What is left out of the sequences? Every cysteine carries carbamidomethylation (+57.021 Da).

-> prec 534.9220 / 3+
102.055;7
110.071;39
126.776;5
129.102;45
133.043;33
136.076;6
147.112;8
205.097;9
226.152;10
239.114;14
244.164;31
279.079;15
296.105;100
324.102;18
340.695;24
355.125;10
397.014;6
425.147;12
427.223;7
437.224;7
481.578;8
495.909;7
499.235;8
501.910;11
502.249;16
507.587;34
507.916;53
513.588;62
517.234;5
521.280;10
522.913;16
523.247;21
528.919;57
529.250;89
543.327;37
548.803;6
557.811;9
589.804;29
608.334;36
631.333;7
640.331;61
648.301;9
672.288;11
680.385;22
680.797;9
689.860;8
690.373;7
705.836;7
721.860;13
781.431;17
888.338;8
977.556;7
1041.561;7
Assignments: 147.112: y1, 244.164: y2, 543.327: y5, 680.385: y6, 340.695: y6++, 781.431: y7, 1041.561: y9, 521.280: y9++, 589.804: y10++, 640.331: y11++, 427.223: y11+++, 721.860: y12++, 481.578: y12+++, 324.102: b2, 425.147: b3, 355.125: b5++, 129.102: y1-H2O, 226.152: y2-H2O, 977.556: y9-CH4SO, 557.811: y10-CH4SO++, 608.334: y11-CH4SO++, 631.333: y11-H2O++, 689.860: y12-CH4SO++, 133.043: a1, 296.105: a2, 513.588: precursor-CH4SO+++, 528.919: precursor-H2O+++, 529.250: precursor-NH3+++, 239.114: internal-TH, 437.224: internal-HGNK, 499.235: internal-THM[Oxidation]I, 110.071: imm. H, 136.076: imm. Y
Match: CYTHM[Oxidation]ITHGNKPK (prob. 99%)
Modifications: oxidation on M5; Molecular formula: C68H107N21O20S2; Calculated monoisotopic mass: 1601.7443 Da; Error: -0.1 ppm; Share of listed intensity explained: 76%; Bonds covered: 10 of 12; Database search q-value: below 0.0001; Neutral mass: 1601.744 Da; Residues the ladder does not order: G9-K11

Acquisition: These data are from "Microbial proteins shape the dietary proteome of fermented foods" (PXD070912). Conditions of this sample: material: tempeh; extract: SDS lysate, S-Trap tryptic peptides. The digestion used trypsin. Acquisition: HCD on Orbitrap Exploris 480.